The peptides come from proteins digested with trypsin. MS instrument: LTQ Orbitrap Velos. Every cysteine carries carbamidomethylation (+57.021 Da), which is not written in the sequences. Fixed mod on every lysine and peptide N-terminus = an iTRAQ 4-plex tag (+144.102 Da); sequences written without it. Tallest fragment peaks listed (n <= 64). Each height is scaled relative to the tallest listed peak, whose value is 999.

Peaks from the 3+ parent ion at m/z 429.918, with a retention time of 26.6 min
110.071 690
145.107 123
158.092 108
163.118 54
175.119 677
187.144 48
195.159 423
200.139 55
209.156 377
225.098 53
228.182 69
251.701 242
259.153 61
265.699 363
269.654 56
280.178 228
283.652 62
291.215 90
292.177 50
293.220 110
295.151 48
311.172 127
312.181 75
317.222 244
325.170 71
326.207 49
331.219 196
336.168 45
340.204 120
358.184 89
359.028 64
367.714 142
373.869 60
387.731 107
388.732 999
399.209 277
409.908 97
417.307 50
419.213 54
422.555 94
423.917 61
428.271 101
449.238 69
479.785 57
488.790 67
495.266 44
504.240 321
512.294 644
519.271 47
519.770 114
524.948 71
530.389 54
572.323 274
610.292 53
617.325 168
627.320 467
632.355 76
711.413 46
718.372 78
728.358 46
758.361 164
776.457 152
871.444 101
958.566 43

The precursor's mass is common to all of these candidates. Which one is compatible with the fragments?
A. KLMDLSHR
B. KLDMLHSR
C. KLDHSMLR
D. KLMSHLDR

The answer is A. The counts of b and y ions that match are 15 for A, 11 for B, 7 for C and 9 for D.

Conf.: high, 99%
Fragment ions:
175.119 → y1
312.181 → y2
399.209 → y3
512.294 → y4
627.320 → y5
758.361 → y6
871.444 → y7
417.307 → b1
209.156 → b1 2+
530.389 → b2
265.699 → b2 2+
331.219 → b3 2+
776.457 → b4
388.732 → b4 2+
488.790 → b6 2+
158.092 → y1-NH3
295.151 → y2-NH3
495.266 → y4-NH3
610.292 → y5-NH3
958.566 → b6-H2O
479.785 → b6-H2O 2+
423.917 → precursor-H2O 3+
225.098 → int SH
110.071 → Imm-H
145.107 → cleaved tag